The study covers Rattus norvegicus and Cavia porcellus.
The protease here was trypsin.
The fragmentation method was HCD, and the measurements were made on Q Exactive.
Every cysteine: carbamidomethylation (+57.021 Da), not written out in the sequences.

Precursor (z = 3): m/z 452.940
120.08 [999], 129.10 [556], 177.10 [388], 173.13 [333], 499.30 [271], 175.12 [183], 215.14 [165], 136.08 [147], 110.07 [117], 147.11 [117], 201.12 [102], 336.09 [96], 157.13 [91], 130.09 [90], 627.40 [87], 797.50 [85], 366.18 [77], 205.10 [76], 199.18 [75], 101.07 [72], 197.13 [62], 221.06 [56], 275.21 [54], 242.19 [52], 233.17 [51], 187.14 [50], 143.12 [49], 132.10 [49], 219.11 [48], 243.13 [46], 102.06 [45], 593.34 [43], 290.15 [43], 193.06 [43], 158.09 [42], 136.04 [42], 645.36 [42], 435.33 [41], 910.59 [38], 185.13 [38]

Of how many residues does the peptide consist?
12 residues.

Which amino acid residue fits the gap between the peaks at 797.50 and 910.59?
For a gap of 113.09, the match is leucine or isoleucine (L/I), with residue mass 113.08.

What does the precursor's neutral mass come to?
1355.798 Da, where the mass equals 3 times (m/z − 1.00728).

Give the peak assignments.
y1: 175.12
y4: 499.30
y5: 627.40
y7: 797.50
y8: 910.59
b2: 205.10
y1-NH3: 158.09
a2: 177.10
internal PV: 197.13
internal EI-CO: 215.14
internal IK: 242.19
internal EI: 243.13
imm Q: 101.07
imm E: 102.06
imm F: 120.08

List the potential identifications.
{"GFEILGIKPVQR": "secure, 99%"}

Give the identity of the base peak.
The signal at m/z 120.08 is annotated imm F: the immonium ion of phenylalanine.

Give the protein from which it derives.
Arginine--tRNA ligase, cytoplasmic (RARS1, H0V9Z5, Cavia porcellus), residues 648 to 659.

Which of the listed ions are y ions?
y1, y4, y5, y7 and y8.